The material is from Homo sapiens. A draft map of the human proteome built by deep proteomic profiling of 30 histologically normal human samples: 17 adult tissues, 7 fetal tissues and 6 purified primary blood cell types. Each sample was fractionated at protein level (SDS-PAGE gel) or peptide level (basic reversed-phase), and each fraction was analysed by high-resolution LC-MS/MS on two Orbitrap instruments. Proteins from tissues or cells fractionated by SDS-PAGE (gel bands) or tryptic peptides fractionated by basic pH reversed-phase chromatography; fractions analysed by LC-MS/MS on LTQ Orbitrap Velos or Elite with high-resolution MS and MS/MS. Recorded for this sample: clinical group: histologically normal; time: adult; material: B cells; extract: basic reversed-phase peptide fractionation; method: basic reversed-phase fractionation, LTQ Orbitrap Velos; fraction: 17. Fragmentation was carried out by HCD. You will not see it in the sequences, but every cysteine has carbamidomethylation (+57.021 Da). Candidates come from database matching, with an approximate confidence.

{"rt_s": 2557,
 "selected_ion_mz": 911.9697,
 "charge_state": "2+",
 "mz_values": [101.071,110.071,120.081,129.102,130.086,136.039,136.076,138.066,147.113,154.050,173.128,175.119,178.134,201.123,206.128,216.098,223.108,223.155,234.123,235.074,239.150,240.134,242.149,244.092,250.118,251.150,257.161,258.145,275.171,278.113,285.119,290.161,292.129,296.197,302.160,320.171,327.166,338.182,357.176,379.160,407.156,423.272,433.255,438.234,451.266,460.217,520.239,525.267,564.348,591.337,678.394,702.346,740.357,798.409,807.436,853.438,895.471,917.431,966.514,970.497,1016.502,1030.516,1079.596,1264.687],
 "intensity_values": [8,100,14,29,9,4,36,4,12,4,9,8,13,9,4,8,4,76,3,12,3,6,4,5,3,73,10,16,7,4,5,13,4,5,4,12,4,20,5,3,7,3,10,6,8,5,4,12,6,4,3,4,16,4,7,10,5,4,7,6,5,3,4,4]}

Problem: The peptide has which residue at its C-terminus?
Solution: Residue: lysine (K).

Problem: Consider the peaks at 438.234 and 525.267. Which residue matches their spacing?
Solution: Observed difference: 87.033. Matching residue: serine (S). Residue mass: 87.032.

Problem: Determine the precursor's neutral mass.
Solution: M = (m/z − 1.00728) × 2 = 1821.925 Da.

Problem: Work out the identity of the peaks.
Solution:
- y1 +K, 147.113
- y2 +Q, 275.171
- y3 +Y, 438.234
- y4 +S, 525.267
- y6 +SQ, 740.357
- y7 +L, 853.438
- y8 +Y, 1016.502
- b2 +HL, 251.150
- b3 +S, 338.182
- b4 +I, 451.266
- b5 +I, 564.348
- b6 +N, 678.394
- b7 +E, 807.436
- b8 +Y, 970.497
- y1-H2O, 129.102
- y1-NH3, 130.086
- y2-H2O, 257.161
- y2-NH3, 258.145
- b3-H2O, 320.171
- b4-H2O, 433.255
- a2, 223.155
- a4, 423.272
- internal LS-CO, 173.128
- internal LS, 201.123
- internal SQ, 216.098
- internal NE, 244.092
- internal YQ, 292.129
- internal INE, 357.176
- internal QSY, 379.160
- internal NEY, 407.156
- internal INEY, 520.239
- immonium Q, 101.071
- immonium H, 110.071
- immonium Y, 136.076

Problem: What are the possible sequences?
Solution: HLSIINEYLSQSYQK (almost certain, 99%)

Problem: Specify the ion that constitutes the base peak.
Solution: Assignment for m/z 110.071: immonium H, i.e. the immonium ion of histidine.

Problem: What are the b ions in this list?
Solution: b2, b3, b4, b5, b6, b7 and b8.